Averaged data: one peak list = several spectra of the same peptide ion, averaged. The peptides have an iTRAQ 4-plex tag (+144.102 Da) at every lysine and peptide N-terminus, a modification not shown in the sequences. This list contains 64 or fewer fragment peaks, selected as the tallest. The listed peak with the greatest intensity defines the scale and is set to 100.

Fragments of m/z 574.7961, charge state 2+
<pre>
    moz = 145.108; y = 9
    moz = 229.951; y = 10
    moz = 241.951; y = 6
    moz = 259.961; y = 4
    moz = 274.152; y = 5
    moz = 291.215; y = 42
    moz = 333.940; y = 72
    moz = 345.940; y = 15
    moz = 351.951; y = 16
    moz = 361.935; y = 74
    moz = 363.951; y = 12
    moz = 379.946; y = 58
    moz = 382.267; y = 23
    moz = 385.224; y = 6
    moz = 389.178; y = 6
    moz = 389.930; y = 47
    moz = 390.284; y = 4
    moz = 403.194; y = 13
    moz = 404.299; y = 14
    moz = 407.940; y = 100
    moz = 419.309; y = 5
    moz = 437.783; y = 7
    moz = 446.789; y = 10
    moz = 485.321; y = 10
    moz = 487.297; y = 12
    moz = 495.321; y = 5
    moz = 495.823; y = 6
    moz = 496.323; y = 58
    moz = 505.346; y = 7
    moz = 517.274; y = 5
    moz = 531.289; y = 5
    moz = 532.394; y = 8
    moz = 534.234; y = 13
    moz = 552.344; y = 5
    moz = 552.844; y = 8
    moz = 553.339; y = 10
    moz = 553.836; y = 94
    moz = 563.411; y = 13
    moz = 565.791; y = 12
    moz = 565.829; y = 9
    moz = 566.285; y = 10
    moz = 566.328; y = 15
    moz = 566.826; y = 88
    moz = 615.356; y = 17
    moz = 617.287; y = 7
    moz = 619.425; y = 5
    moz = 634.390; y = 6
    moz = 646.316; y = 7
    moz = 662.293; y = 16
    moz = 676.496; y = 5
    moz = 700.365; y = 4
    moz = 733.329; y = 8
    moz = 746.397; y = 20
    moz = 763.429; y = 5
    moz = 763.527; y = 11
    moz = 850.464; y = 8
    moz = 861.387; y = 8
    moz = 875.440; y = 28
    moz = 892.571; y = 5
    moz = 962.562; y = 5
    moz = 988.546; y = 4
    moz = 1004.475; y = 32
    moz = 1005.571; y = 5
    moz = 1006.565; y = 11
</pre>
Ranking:
1. EEMQAQLR (prob. 90%)
Mods: only the fixed ones | Molecular formula: C44[13C]3H81N14[15N]O16S | Bonds covered: 6 of 7 | Residues the ladder does not order: L7-R8
Annotated peaks:
145.108 → intact tag
274.152 → b1
403.194 → b2
487.297 → y4
534.234 → b3
565.791 → precursor-18^2
566.285 → precursor-17^2
615.356 → y5
662.293 → b4
733.329 → b5
746.397 → y6
861.387 → b6
875.440 → y7

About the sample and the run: Species sampled: Plasmodium falciparum. Fragmentation was done with HCD.